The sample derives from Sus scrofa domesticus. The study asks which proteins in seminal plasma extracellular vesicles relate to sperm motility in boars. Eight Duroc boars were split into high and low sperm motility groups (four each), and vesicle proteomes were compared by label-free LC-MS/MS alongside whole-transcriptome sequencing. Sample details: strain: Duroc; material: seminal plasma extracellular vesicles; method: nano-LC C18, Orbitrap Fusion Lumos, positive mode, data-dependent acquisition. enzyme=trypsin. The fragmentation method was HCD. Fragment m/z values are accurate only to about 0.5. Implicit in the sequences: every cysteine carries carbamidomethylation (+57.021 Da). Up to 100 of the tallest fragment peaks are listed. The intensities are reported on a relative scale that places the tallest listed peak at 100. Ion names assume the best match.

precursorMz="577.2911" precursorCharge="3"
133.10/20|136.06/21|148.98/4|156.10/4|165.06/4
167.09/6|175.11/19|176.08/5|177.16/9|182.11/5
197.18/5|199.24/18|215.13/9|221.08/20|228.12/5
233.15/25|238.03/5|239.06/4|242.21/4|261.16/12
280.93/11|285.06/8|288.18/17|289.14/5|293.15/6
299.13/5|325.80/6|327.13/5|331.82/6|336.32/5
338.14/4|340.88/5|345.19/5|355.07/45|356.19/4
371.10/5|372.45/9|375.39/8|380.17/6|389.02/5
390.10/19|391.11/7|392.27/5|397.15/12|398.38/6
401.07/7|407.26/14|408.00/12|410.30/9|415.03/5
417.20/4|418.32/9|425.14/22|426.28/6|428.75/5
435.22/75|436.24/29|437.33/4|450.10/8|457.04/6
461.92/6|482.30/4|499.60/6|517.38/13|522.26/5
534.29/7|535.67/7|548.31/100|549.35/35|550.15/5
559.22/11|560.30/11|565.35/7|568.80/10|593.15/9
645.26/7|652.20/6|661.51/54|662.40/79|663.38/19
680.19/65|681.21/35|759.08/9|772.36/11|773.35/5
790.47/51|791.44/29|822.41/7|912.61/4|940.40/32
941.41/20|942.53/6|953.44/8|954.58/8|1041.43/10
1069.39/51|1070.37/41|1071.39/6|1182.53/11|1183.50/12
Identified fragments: y1+ +R = 175.11 | y2+ +L = 288.18 | y3+ +F = 435.22 | y4+ +I = 548.31 | y5+ +I = 661.51 | y6+ +E = 790.47 | y7+ +Y = 953.44 | b4+ = 425.14 | b5+ +P = 522.26 | b6+ +A = 593.15 | b7+ +S = 680.19 | b9+ +PY = 940.40 | b10+ +E = 1069.39 | b11+ +I = 1182.53 | y3-H2O+ = 417.20 | y3-NH3+ = 418.32 | y6-H2O+ = 772.36 | y9-H2O++ = 560.30 | a4+ = 397.15 | imm(Y) = 136.06 | b4+ isotope = 426.28 | y3+ isotope = 436.24 | y4+ isotope = 549.35 | b7+ isotope = 681.21 | y6-H2O+ isotope = 773.35 | y6+ isotope = 791.44 | b9+ isotope = 941.41 | b10+ isotope = 1070.37
Matches:
#1 [+27.9949]-DSGHPASPYEIIFLR | doubtful
#2 DS[+27.9949]GHPASPYEIIFLR | doubtful
#3 DSGHPAS[+27.9949]PYEIIFLR | doubtful
Too few site-determining ions to place the modification firmly.
Precursor neutral mass: 1728.851 Da